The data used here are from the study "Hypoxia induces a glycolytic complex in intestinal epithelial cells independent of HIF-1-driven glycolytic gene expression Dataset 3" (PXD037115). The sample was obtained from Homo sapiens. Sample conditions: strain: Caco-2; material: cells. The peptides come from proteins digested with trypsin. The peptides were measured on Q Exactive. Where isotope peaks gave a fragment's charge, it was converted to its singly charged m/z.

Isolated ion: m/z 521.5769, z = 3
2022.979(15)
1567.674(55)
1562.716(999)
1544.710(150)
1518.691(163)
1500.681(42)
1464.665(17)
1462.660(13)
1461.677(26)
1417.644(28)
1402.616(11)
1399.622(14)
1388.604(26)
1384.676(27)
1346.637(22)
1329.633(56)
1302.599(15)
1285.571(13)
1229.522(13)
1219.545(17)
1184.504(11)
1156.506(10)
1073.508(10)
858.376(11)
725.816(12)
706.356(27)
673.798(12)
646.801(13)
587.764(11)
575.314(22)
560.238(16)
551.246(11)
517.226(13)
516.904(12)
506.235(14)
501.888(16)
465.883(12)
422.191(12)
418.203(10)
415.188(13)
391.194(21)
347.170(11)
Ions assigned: 391.194 y(3) +TDR, 575.314 y(5) +LA, 706.356 y(6) +M, 560.238 y(9)++ +FE[Cation:Ca]V, 1346.637 y(11) +KV, 1461.677 y(12) +D, 551.246 b(9)++, 1388.604 b(12) +ATD, 1329.633 y(11)-NH3, 1562.716 p
Best hit: TDKVFEVMLATDR plus a calcium ion in place of two protons (+37.947 Da), site not determined
Chance of being right: 0.40
Precursor neutral mass: 1561.709 Da